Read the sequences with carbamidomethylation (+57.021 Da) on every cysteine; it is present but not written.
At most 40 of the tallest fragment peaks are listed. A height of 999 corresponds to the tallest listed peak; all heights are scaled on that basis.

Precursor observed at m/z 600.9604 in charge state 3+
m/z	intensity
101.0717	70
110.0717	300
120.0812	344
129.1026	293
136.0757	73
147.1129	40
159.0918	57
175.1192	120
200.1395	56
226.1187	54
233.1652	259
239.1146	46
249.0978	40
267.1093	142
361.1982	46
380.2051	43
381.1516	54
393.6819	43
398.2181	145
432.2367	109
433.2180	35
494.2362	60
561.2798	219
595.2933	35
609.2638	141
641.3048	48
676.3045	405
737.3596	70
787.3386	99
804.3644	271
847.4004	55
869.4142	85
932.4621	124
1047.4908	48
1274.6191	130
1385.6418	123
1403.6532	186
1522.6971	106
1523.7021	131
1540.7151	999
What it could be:
  FIHENLDKQDEAWR | very strong, 99%
Formula: C80H117N23O25; Mass error: +0.2 ppm; Explained intensity: 87%; Measured neutral mass: 1799.859 Da
Fragment matches: 175.1192 is y1 +R, 361.1982 is y2 +W, 432.2367 is y3 +A, 561.2798 is y4 +E, 676.3045 is y5 +D, 804.3644 is y6 +Q, 932.4621 is y7 +K, 1047.4908 is y8 +D, 1274.6191 is y10 +NL, 1403.6532 is y11 +E, 1540.7151 is y12 +H, 398.2181 is b3 +FIH, 641.3048 is b5 +EN, 869.4142 is b7 +LD, 787.3386 is y6-NH3, 393.6819 is y6-H2O^2+, 1385.6418 is y11-H2O, 1522.6971 is y12-H2O, 1523.7021 is y12-NH3, 380.2051 is b3-H2O, 737.3596 is b6-NH3, 233.1652 is a2, 595.2933 is precursor-NH3^3+, 239.1146 is HE-CO internal, 249.0978 is HE-H2O internal, 267.1093 is HE internal, 381.1516 is HEN internal, 494.2362 is IHEN internal, 101.0717 is imm(Q), 110.0717 is imm(H), 120.0812 is imm(F), 159.0918 is imm(W)

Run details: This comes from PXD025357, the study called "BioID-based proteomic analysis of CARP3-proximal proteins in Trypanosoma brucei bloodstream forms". This sample is of Trypanosoma brucei origin. The sample: material: cells; time: bloodstream form. Digestion enzyme: trypsin. These spectra were measured on Q Exactive. These are deconvoluted peaks, so an ion of higher charge, the precursor included, can appear at its 1+ m/z.